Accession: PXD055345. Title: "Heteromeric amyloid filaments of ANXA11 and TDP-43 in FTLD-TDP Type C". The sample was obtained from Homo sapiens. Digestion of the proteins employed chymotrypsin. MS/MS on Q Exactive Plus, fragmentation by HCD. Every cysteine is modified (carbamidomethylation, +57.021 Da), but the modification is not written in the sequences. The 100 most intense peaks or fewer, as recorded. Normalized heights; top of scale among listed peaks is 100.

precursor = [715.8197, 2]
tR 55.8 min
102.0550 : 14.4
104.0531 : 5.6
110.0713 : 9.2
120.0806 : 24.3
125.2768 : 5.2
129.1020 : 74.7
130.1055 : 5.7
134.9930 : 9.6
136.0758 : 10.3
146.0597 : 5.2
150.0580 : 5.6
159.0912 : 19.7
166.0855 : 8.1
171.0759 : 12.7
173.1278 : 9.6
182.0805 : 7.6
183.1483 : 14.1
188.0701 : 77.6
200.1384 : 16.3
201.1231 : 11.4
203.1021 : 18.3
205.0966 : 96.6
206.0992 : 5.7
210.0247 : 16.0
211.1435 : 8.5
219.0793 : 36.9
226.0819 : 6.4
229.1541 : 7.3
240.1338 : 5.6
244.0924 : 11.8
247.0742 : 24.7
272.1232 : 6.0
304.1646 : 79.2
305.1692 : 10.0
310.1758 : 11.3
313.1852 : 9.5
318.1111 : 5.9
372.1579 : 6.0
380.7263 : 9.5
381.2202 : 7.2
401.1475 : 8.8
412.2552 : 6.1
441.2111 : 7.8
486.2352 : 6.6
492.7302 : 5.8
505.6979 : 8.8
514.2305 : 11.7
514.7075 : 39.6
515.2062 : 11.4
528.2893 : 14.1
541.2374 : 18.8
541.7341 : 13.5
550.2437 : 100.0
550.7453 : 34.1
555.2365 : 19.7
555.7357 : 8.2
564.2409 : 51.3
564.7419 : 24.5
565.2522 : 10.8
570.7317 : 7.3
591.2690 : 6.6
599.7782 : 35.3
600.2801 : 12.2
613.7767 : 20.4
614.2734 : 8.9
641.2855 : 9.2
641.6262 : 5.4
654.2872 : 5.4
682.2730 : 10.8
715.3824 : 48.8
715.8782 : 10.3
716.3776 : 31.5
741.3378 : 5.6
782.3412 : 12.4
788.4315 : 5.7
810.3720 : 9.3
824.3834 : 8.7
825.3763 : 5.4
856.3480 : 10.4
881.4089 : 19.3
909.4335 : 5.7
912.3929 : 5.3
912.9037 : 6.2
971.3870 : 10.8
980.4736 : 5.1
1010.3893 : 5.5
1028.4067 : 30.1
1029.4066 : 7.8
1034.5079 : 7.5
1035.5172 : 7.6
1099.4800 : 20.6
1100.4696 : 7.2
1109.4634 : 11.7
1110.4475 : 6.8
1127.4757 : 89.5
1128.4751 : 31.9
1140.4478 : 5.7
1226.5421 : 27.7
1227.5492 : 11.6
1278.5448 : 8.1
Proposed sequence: DMAKHGTDDGVVW, confident
Modified residues: none
Calculated mass: 1429.6296 Da
Explained intensity: 45%
Bond coverage: 7 of 12
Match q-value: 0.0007
Protein match: Fibrinogen beta chain (FGB, P02675)
Species: Homo sapiens
Measured neutral mass: 1429.625 Da
Ions assigned: 104.0531 [immonium M], 110.0713 [immonium H], 159.0912 [immonium W], 200.1384 [AK internal], 205.0966 [y1], 206.0992 [y1 isotope], 219.0793 [a2], 247.0742 [b2], 272.1232 [DGV internal], 304.1646 [y2], 305.1692 [y2 isotope], 318.1111 [b3], 505.6979 [b10-H2O^2+], 514.7075 [b10^2+], 515.2062 [b10^2+ isotope], 555.2365 [b11-H2O^2+], 555.7357 [b11-H2O^2+ isotope], 564.2409 [b11^2+], 564.7419 [b11^2+ isotope], 565.2522 [b5-H2O], 613.7767 [b12^2+], 614.2734 [b12^2+ isotope], 741.3378 [b7], 971.3870 [b9], 1010.3893 [b10-H2O], 1028.4067 [b10], 1029.4066 [b10 isotope], 1099.4800 [a11], 1109.4634 [b11-H2O], 1110.4475 [b11-NH3], 1127.4757 [b11], 1128.4751 [b11 isotope], 1226.5421 [b12], 1227.5492 [b12 isotope]